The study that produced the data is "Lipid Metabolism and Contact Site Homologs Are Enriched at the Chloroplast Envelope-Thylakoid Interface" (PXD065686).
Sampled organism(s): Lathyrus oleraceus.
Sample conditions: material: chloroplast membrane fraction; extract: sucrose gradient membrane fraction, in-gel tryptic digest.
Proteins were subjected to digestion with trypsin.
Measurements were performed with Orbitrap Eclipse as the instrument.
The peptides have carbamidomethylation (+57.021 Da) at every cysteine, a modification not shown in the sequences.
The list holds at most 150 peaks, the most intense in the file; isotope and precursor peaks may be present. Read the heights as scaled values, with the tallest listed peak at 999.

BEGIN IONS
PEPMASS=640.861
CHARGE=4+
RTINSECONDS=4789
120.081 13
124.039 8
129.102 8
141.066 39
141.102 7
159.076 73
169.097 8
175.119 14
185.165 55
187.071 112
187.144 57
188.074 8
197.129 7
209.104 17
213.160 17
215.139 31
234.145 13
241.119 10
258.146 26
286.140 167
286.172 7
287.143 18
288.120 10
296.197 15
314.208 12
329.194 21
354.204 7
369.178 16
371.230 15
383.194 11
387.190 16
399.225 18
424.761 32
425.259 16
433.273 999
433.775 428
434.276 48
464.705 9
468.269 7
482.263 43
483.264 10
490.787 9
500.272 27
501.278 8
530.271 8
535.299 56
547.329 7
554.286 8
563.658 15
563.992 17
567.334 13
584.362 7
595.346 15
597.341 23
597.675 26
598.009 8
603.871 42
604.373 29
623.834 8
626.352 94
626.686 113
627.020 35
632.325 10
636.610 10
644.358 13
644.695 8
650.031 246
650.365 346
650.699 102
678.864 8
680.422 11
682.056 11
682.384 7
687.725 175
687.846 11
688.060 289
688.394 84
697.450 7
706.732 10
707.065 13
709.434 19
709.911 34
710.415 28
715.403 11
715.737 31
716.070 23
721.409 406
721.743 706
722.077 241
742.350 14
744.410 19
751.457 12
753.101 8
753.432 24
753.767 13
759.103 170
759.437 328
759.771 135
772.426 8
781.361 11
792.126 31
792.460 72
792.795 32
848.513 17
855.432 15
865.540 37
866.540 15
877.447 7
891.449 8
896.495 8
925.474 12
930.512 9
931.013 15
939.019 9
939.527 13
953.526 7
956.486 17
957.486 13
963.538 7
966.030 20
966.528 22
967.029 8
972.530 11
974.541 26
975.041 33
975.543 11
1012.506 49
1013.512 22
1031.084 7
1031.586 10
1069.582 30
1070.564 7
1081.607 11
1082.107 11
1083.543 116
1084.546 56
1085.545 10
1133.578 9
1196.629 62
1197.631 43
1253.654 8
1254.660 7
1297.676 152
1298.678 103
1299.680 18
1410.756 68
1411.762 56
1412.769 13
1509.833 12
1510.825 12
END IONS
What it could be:
1. GEVITIASTNRPDILDPALVRPGR, very high
Backbone bonds with an ion: 17 of 23 | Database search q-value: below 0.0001 | Species: Pisum sativum | Measured neutral mass: 2559.415 Da | Residues the ladder does not order: G1-E2, N10-R11, P12-D13, P17-A18, V20-R21, P22-G23
Ion assignments: [(175.12, "y(1)"), (329.19, "y(3)"), (584.36, "y(5)"), (697.45, "y(6)"), (865.54, "y(8)"), (433.27, "y(8)^2+"), (490.79, "y(9)^2+"), (547.33, "y(10)^2+"), (603.87, "y(11)^2+"), (709.91, "y(13)^2+"), (563.66, "y(15)^3+"), (597.34, "y(16)^3+"), (939.02, "y(17)^2+"), (626.35, "y(17)^3+"), (974.54, "y(18)^2+"), (650.03, "y(18)^3+"), (1031.08, "y(19)^2+"), (687.73, "y(19)^3+"), (1081.61, "y(20)^2+"), (721.41, "y(20)^3+"), (759.10, "y(21)^3+"), (792.13, "y(22)^3+"), (187.07, "b(2)"), (286.14, "b(3)"), (399.23, "b(4)"), (500.27, "b(5)"), (468.27, "y(4)-NH3"), (567.33, "y(5)-NH3"), (680.42, "y(6)-NH3"), (751.46, "y(7)-NH3"), (848.51, "y(8)-NH3"), (424.76, "y(8)-NH3^2+"), (963.54, "y(9)-NH3"), (930.51, "y(17)-NH3^2+"), (966.03, "y(18)-NH3^2+"), (482.26, "b(5)-H2O"), (595.35, "b(6)-H2O"), (159.08, "a(2)"), (258.15, "a(3)"), (371.23, "a(4)"), (636.61, "prec-NH3^4+"), (141.10, "internal PA-CO"), (169.10, "internal PA"), (185.17, "internal VI-CO"), (187.14, "internal IT-CO"), (197.13, "internal IT-H2O"), (213.16, "internal VI"), (215.14, "internal IT"), (296.20, "internal VIT-H2O"), (314.21, "internal VIT"), (554.29, "internal PDILD"), (188.07, "b(2) M+1"), (287.14, "b(3) M+1"), (425.26, "y(8)-NH3^2+ M+1"), (433.78, "y(8)^2+ M+1"), (434.28, "y(8)^2+ M+2"), (483.26, "b(5)-H2O M+1"), (501.28, "b(5) M+1"), (563.99, "y(15)^3+ M+1"), (597.68, "y(16)^3+ M+1"), (598.01, "y(16)^3+ M+2"), (604.37, "y(11)^2+ M+1"), (626.69, "y(17)^3+ M+1"), (627.02, "y(17)^3+ M+2"), (650.37, "y(18)^3+ M+1"), (650.70, "y(18)^3+ M+2"), (688.06, "y(19)^3+ M+1"), (688.39, "y(19)^3+ M+2"), (710.42, "y(13)^2+ M+1"), (721.74, "y(20)^3+ M+1"), (722.08, "y(20)^3+ M+2"), (759.44, "y(21)^3+ M+1"), (759.77, "y(21)^3+ M+2"), (792.46, "y(22)^3+ M+1"), (792.80, "y(22)^3+ M+2"), (866.54, "y(8) M+1"), (931.01, "y(17)-NH3^2+ M+1"), (939.53, "y(17)^2+ M+1"), (966.53, "y(18)-NH3^2+ M+1"), (967.03, "y(18)-NH3^2+ M+2"), (975.04, "y(18)^2+ M+1"), (975.54, "y(18)^2+ M+2"), (1031.59, "y(19)^2+ M+1"), (1082.11, "y(20)^2+ M+1")]